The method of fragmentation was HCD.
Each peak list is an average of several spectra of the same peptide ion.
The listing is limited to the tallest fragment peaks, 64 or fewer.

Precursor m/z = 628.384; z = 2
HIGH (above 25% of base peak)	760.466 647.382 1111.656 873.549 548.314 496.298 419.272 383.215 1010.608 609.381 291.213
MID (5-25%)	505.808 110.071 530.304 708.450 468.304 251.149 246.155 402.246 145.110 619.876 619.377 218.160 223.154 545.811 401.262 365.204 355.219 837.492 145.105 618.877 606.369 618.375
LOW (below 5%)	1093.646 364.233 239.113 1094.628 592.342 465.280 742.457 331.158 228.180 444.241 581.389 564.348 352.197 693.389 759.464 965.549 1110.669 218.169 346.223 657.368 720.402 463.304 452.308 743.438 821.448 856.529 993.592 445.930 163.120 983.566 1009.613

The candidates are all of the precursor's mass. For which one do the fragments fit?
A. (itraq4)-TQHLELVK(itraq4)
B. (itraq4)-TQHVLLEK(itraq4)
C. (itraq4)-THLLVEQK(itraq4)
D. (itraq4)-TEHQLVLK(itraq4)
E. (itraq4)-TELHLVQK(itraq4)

Choice C ((itraq4)-THLLVEQK(itraq4)). Matches (b and y ions) = 5 for A, 5 for B, 15 for C, 5 for D and 7 for E.

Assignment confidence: 0.99
Fragment annotation: 291.213: y1, 419.272: y2, 548.314: y3, 647.382: y4, 760.466: y5, 873.549: y6, 1010.608: y7, 505.808: y7++, 246.155: b1, 383.215: b2, 496.298: b3, 609.381: b4, 708.450: b5, 837.492: b6, 965.549: b7, 401.262: y2-H2O, 402.246: y2-NH3, 530.304: y3-H2O, 742.457: y5-H2O, 743.438: y5-NH3, 856.529: y6-NH3, 365.204: b2-H2O, 218.160: a1, 355.219: a2, 468.304: a3, 581.389: a4, 619.377: p-H2O++, 223.154: HL-CO internal, 251.149: HL internal, 364.233: HLL internal, 463.304: HLLV internal, 110.071: Imm-H, 145.110: whole tag, 619.876: p-H2O++ iso1